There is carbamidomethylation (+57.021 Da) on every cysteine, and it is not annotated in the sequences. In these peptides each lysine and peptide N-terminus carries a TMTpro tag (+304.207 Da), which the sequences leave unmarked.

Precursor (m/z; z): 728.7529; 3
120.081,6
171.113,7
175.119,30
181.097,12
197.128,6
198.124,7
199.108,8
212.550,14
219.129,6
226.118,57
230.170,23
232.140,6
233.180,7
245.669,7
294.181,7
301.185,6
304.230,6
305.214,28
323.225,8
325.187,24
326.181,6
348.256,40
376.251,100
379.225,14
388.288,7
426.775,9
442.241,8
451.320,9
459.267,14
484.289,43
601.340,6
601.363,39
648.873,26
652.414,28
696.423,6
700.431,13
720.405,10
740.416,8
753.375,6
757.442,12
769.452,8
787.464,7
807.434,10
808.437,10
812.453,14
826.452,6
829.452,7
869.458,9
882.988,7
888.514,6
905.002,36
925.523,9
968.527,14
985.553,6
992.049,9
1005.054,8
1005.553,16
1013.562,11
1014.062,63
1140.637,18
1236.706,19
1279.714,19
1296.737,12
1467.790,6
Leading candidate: APQVSTPTLVEAARNLGR
Assignment confidence: 99%
PTMs: only the fixed ones | Molecular formula: C88[13C]7H163N27[15N]2O29 | Calculated monoisotopic mass: 2183.2347 Da | Explained intensity: 55% | Bond coverage: 9 of 17 | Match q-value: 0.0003 | Organism: Rattus norvegicus
Assignments: 171.113 (internal LG); 175.119 (y1); 181.097 (internal TP-H2O); 198.124 (internal PQ-CO); 199.108 (internal TP); 226.118 (internal PQ); 232.140 (y2); 305.214 (tag ion); 325.187 (internal PQV); 348.256 (a1); 376.251 (b1); 379.225 (y7²⁺); 442.241 (y4-NH3); 459.267 (y4); 601.363 (b3); 648.873 (y12²⁺); 700.431 (b4); 740.416 (y7-NH3); 757.442 (y7); 769.452 (b5-H2O); 787.464 (b5); 869.458 (y8-NH3); 888.514 (b6); 905.002 (y17²⁺); 1279.714 (y12-NH3); 1296.737 (y12); 1467.790 (y14-NH3)

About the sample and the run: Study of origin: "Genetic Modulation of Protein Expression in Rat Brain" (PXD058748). The specimen is from Rattus norvegicus. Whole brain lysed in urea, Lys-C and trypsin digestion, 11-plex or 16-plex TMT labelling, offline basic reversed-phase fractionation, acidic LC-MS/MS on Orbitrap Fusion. Experimental condition: material: whole brain. The proteins were cleaved with trypsin. Spectra were acquired by HCD fragmentation; the instrument was Orbitrap Fusion.